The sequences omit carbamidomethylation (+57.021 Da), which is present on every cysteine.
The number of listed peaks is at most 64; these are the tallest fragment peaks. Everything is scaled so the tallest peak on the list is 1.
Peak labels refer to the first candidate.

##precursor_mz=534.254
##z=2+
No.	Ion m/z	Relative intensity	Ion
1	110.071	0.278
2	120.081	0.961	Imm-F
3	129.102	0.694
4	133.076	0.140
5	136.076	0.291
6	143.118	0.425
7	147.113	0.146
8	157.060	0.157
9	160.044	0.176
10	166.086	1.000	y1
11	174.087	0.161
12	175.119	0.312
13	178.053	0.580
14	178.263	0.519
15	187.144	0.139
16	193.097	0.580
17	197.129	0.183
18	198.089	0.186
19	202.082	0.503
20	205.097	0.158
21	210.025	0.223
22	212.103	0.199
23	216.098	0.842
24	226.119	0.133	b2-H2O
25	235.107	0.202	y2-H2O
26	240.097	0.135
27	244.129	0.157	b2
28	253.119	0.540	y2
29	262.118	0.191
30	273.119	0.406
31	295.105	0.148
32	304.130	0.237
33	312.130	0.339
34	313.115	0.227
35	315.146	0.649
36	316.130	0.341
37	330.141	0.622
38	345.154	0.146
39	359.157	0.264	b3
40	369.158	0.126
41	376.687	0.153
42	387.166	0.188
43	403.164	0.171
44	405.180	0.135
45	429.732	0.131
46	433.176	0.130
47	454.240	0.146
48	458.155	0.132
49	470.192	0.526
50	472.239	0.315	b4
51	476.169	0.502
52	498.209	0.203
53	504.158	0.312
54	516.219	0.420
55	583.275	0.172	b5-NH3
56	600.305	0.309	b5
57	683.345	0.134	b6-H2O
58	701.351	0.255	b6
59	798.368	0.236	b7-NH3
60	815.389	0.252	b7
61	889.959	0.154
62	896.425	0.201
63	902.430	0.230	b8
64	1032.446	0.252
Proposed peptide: KDDLQTNSF
Confidence: very strong
PTMs: none | Calculated mass: 1066.4931 Da | Explained intensity: 27% | Bond coverage: 7 of 8 | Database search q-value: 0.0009 | Taxon: Mus musculus | Precursor neutral mass: 1066.493 Da | Stretches of unproven order: K1-D2

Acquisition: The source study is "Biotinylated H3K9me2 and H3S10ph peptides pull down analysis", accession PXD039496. Organism of origin: Mus musculus. Conditions of this sample: strain: EGFP-SSC cell line; material: spermatogonial stem cell lysate; time: 48 h differentiation co-culture; extract: biotin-streptavidin peptide pull-down, on-bead digest. The proteins had been digested by trypsin. The data come from Orbitrap Fusion Lumos. Charge deconvolution was applied to those fragments whose charge was readable.